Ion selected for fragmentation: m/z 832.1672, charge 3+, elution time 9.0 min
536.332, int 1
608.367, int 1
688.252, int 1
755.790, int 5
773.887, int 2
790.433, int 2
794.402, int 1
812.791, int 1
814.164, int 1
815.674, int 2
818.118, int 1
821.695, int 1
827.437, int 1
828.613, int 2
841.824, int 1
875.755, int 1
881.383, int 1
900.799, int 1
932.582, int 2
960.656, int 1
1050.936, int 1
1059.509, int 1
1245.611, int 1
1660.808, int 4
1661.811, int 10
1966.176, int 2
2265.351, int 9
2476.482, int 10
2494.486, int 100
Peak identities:
2265.351 → y20+
755.790 → y20+++
1966.176 → b17+
2494.486 → p+
Proposed peptide: KTPKVESKEKVIVKKDKPGKVE
Posterior probability: 60%
Runners-up: none
Measured neutral mass: 2493.480 Da

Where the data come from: Sample origin: Rattus norvegicus. Conditions of this sample: material: striatal slice releasate; extract: C18 microbead capture. Protease treatment was omitted before the peptides were measured. The instrument was timsTOF Pro 2.